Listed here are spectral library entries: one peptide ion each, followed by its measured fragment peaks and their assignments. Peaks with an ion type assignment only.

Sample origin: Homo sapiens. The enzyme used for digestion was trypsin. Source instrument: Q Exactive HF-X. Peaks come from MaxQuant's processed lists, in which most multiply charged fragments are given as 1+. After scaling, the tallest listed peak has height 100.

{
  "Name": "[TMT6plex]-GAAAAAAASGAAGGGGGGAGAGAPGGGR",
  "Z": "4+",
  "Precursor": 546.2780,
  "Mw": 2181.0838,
  "peakList": [[642.379, 100, "b6"], [713.416, 65, "b7"], [571.342, 64, "b5"], [443.237, 55, "y5"], [571.296, 37, "y7"], [699.355, 26, "y9"], [784.453, 21, "b8"], [500.304, 20, "b4"], [230.171, 15, "tag ion"], [222.122, 15, "y5++"], [910.497, 14, "b10-H2O"], [426.211, 12, "y5-NH3"], [175.119, 11, "y1"], [346.184, 10, "y4"], [853.475, 9, "b9-H2O"], [642.335, 9, "y8"], [212.104, 8, "int. PGG"], [269.125, 7, "int. PGGG"], [186.088, 6, "int. AGG"], [286.152, 6, "y7++"], [514.275, 6, "y6"], [198.088, 6, "int. ASG-H2O"], [216.099, 5, "int. ASG"], [155.082, 5, "int. PG"], [999.546, 5, "b11"], [770.392, 5, "y10"], [429.267, 5, "b3"], [172.072, 4, "int. GGG"], [329.158, 4, "y4-NH3"], [871.487, 4, "b9"], [928.508, 4, "b10"]]
}
Confidence: 99%

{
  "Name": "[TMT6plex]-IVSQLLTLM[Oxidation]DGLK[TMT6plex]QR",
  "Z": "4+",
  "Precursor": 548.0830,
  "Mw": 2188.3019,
  "peakList": [[1242.741, 100, "y9-CH4SO"], [830.543, 99, "y5"], [657.417, 90, "b4"], [230.171, 68, "tag ion"], [343.255, 45, "b1"], [1355.824, 43, "y10-CH4SO"], [442.324, 43, "b2"], [1028.608, 35, "y7-CH4SO"], [1141.692, 35, "y8-CH4SO"], [529.355, 34, "b3"], [770.501, 33, "b5"], [511.346, 32, "b3-H2O"], [1306.739, 29, "y9"], [187.145, 26, "int. LT-CO"], [639.405, 25, "b4-H2O"], [945.572, 23, "y6"], [629.421, 19, "a4"], [101.071, 18, "immonium Q"], [528.372, 16, "int. GLK[TMT6plex]"], [1092.607, 16, "y7"], [175.119, 16, "y1"], [315.260, 15, "a1"], [1419.824, 15, "y10"], [215.140, 13, "int. LT"], [1205.693, 11, "y8"]]
}
Confidence: 99%